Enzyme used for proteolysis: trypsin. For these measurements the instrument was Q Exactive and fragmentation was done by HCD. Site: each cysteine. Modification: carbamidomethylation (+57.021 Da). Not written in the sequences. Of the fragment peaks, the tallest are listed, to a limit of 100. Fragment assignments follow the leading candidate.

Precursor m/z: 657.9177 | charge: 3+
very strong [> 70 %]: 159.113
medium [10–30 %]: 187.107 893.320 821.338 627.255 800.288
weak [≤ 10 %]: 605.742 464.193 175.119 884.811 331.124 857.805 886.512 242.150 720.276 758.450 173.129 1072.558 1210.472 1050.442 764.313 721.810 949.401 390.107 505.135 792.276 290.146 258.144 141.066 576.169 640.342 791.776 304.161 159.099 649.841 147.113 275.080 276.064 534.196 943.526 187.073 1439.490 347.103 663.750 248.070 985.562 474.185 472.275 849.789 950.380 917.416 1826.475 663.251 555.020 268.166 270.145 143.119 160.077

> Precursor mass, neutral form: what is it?
Multiplying (m/z − 1.00728) by 3 gives a neutral mass of 1970.731 Da.

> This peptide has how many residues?
It contains 16 residues.

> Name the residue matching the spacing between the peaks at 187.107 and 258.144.
gap=71.037; residue=alanine (A); residue mass=71.037

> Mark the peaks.
159.113: a2 | 175.119: y1 | 187.073: int AD | 187.107: b2 | 248.070: int DC-CO | 258.144: b3 | 275.080: int CN | 276.064: int DC | 304.161: y2 | 347.103: int ADC | 390.107: int DCN | 464.193: y3 | 505.135: int DCND | 605.742: y9²⁺ | 627.255: y4 | 663.251: y10²⁺ | 663.750: y10²⁺ M+1 | 720.276: y11²⁺ | 764.313: y5 | 791.776: y12-NH3²⁺ | 792.276: y12-NH3²⁺ M+1 | 800.288: y12²⁺ | 821.338: y6 | 857.805: y13²⁺ | 884.811: y14-NH3²⁺ | 893.320: y14²⁺ | 949.401: y7 | 1050.442: y8 | 1210.472: y9

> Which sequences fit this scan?
SVADCNDCTQGHYCER (prob. 99%)

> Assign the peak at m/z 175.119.
m/z 175.119 is due to y1, that is, the last residue (R), charge 1+.

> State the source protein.
TNFR-Cys domain-containing protein (TRIADDRAFT_51343, B3RIJ8, Trichoplax adhaerens), residues 1182 to 1197.